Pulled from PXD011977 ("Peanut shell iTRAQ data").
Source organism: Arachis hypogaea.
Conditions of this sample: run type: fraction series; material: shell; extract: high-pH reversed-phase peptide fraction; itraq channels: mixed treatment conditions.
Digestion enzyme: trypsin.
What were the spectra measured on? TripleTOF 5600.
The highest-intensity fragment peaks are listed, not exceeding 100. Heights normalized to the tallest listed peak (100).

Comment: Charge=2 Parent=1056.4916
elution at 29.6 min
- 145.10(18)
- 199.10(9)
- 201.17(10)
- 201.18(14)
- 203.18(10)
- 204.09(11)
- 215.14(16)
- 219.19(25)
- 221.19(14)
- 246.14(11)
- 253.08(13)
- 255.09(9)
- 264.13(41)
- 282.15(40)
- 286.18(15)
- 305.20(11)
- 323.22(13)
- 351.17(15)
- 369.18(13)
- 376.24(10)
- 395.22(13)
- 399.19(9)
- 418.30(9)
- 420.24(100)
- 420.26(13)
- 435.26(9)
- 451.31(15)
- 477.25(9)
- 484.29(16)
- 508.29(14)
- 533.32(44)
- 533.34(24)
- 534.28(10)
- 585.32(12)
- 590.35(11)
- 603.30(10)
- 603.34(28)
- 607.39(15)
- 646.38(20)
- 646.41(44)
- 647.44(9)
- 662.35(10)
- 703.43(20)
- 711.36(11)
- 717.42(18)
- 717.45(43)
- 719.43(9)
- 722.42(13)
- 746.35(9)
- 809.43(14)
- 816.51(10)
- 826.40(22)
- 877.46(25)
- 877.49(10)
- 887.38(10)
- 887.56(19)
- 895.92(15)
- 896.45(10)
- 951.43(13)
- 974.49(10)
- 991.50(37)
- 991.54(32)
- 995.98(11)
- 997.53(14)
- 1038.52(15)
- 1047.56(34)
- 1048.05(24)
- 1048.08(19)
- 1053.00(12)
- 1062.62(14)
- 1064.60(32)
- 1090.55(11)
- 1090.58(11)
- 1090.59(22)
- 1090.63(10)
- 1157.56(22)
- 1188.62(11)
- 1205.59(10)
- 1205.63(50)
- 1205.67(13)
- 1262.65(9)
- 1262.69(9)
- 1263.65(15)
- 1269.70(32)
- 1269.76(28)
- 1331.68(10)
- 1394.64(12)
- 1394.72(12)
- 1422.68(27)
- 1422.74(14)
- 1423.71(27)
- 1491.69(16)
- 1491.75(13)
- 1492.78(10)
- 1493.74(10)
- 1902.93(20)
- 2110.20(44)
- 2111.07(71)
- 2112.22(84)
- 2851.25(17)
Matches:
1) (itraq8)-DILAC(cam)NVDGC(cam)SPTTLAT, probability 0.98
Elemental formula: C80[13C]7H146N23[15N]O32S2 | Theoretical neutral mass: 2111.0182 Da | Error: -23.4 ppm | Intensity explained: 25% | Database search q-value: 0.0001 | Protein's organism: Arachis hypogaea
Identified fragments:
603.34	y6
420.24	b1
533.32	b2
646.41	b3
717.45	b4
877.46	b5
991.50	b6
1090.59	b7
1205.63	b8
1262.65	b9
1422.68	b10
286.18	y3-H2O
585.32	y6-H2O
974.49	b6-NH3
1491.69	b11-H2O